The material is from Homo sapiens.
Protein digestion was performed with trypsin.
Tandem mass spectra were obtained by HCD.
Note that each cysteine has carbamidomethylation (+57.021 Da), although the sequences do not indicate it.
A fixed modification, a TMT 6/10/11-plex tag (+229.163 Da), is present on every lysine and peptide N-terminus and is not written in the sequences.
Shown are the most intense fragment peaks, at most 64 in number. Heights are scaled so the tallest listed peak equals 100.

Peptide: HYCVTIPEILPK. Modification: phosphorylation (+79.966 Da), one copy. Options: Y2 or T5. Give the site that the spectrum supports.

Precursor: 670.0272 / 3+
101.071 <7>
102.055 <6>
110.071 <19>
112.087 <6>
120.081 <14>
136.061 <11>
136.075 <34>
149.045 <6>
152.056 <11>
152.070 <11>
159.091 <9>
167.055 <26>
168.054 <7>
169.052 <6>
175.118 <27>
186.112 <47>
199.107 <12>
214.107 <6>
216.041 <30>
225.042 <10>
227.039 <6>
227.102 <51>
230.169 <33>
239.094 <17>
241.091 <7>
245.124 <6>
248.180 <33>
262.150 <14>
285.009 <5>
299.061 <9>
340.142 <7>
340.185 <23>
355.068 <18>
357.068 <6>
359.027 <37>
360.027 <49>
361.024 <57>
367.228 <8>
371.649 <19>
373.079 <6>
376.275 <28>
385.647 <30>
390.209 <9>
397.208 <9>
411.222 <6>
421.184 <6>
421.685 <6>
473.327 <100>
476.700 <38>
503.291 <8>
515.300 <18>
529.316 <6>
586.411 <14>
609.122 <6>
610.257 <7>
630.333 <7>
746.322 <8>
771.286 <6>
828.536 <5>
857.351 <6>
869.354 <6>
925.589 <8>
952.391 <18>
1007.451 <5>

Evidence: b3 2+ at 385.647, b2 at 610.257 and b4 at 869.354. Fits Y2. Does not fit T5. site: Y2 | peptide: HY[Phospho]CVTIPEILPK.

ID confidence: 0.99
Peak assignments:
376.28 → y1
473.33 → y2
586.41 → y3
828.54 → y5
925.59 → y6
367.23 → b1
610.26 → b2
385.65 → b3 2+
869.35 → b4
952.39 → b5-H2O
476.70 → b5-H2O 2+
340.19 → int IPE
102.06 → imm E
110.07 → imm H
136.08 → imm Y
216.04 → imm Y(ph)
230.17 → intact tag